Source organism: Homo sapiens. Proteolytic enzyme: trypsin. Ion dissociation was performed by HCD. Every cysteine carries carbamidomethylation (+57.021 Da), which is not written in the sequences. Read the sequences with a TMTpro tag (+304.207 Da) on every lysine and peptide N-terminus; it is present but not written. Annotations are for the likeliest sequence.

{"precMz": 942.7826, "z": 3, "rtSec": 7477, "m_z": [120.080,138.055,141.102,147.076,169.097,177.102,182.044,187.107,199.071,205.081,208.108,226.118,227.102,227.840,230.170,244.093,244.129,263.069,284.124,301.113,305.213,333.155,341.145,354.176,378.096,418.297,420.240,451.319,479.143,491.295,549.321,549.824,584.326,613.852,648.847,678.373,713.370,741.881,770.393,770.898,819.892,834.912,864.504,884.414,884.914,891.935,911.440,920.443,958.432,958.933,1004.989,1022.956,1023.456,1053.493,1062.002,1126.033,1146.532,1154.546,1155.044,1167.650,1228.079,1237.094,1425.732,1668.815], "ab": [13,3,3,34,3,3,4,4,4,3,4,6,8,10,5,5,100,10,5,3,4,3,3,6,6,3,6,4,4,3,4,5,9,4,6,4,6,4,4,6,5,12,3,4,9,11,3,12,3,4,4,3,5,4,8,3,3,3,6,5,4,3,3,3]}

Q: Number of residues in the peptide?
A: Its length is 21 residues.

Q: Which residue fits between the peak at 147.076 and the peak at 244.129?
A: The interval measures 97.053 and matches proline (P), residue mass 97.053.

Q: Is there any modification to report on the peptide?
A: No, nothing to report.

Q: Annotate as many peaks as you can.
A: 120.080 (F immonium), 141.102 (internal PA-28), 147.076 (y1), 169.097 (internal PA), 226.118 (y2-18), 227.102 (y2-17), 244.093 (internal EN), 244.129 (y2), 284.124 (internal PAD), 301.113 (internal GEN), 305.213 (cleaved tag), 333.155 (internal QGF), 341.145 (internal GPAD), 354.176 (y3-18), 420.240 (b1), 491.295 (b3^2), 584.326 (b5^2), 648.847 (b6^2), 713.370 (b7^2), 741.881 (b8^2), 770.393 (b9^2), 770.898 (b9^2 isotope), 834.912 (b10^2), 891.935 (b11^2), 911.440 (b12-18^2), 920.443 (b12^2), 1053.493 (b15-17^2), 1062.002 (b15^2), 1126.033 (b16^2), 1154.546 (b17^2), 1155.044 (b17^2 isotope), 1167.650 (b5), 1228.079 (b18^2), 1425.732 (b7), 1668.815 (b10)

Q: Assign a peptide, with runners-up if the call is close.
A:
  DKEADEEGGENGPADQGFQPQ (99%)

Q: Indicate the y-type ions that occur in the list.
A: y1 and y2.

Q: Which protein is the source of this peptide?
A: Midasin (MDN1, Q9NU22), residues 4987 to 5007.